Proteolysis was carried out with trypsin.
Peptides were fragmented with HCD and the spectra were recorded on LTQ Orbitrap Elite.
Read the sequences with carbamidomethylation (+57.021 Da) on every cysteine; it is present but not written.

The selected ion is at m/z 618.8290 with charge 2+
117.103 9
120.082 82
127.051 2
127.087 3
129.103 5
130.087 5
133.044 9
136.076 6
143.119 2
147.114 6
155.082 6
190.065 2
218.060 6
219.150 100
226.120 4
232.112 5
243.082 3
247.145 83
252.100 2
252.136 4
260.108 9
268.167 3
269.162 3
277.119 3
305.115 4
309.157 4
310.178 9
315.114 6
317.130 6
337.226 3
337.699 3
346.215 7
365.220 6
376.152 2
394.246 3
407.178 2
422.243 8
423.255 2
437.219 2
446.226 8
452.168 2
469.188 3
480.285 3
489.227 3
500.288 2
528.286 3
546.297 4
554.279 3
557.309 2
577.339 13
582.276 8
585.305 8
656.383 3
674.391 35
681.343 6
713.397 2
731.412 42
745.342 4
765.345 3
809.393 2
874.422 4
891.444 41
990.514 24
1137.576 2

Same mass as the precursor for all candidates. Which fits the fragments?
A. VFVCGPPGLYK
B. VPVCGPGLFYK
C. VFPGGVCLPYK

It is A, VFVCGPPGLYK. b and y ions matched: 13 for A, 3 for B and 6 for C.

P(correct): 99%
Interpreted peaks: 147.11 y1, 310.18 y2, 480.29 y4, 577.34 y5, 674.39 y6, 337.70 y6²⁺, 731.41 y7, 891.44 y8, 446.23 y8²⁺, 990.51 y9, 1137.58 y10, 247.15 b2, 346.22 b3, 129.10 y1-H2O, 130.09 y1-NH3, 874.42 y8-NH3, 219.15 a2, 127.09 internal GP-CO, 155.08 internal GP, 190.07 internal CG-CO, 218.06 internal CG, 232.11 internal VC-CO, 252.14 internal GPP, 260.11 internal VC, 268.17 internal PGL, 309.16 internal GPPG, 315.11 internal CGP, 317.13 internal VCG, 365.22 internal PPGL, 407.18 internal FVC, 528.29 internal PPGLY, 120.08 F immonium, 133.04 C(cam) immonium, 136.08 Y immonium